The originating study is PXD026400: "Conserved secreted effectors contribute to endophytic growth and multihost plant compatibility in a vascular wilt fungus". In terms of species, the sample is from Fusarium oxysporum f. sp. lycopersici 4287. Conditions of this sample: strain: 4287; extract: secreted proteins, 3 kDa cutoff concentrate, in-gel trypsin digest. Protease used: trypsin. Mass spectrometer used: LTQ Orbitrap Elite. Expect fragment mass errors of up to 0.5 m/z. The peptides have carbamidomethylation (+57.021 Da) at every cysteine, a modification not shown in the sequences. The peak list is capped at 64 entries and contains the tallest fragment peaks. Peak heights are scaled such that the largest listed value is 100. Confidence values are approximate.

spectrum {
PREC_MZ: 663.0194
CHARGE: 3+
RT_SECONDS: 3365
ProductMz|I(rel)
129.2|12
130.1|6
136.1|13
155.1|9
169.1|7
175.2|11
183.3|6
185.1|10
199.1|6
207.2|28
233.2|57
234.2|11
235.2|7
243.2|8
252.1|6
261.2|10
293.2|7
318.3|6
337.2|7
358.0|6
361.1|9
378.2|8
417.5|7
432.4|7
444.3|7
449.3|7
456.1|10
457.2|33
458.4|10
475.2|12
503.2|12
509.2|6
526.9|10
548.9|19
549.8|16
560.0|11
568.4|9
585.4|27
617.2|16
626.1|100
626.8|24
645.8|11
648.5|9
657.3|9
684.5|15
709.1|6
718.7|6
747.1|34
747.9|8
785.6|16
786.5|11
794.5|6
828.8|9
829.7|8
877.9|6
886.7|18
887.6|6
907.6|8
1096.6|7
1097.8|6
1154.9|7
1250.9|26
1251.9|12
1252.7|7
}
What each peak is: [(175.2, "y1 +R"), (457.2, "y4 +PGQ"), (585.4, "y5 +K"), (293.2, "y5++"), (684.5, "y6 +V"), (785.6, "y7 +T"), (886.7, "y8 +T"), (1096.6, "y10 +PL"), (548.9, "y10++"), (1250.9, "y12 +PG"), (626.1, "y12++"), (718.7, "y15++ +GGA"), (747.1, "y16++ +G"), (828.8, "y17++ +Y"), (617.2, "y12-H2O++"), (207.2, "a2"), (568.4, "y5-NH3 or y11-H2O++"), (657.3, "precursor-H2O+++"), (136.1, "imm Y"), (458.4, "y4 isotope"), (887.6, "y8 isotope"), (1097.8, "y10 isotope"), (1251.9, "y12 isotope")]
Best hit: SFPYGGGAPGPLTTVKPGQR
ID confidence: almost certain, 99%
Next best: n/a
Modified residues: none
Chemical formula: C90H139N25O26
Calculated monoisotopic mass: 1986.0323 Da
Intensity explained: 52%
Protein match: Uncharacterized protein (FOXG_05607, A0A0J9UVX4)
Protein positions: 36-55
Taxon: Fusarium oxysporum
Measured neutral mass: 1986.036 Da
Cleavage: one end was not made by the enzyme
Residues the ladder does not order: S1-P3, G6-A8, P9-G10, P11-L12, P17-Q19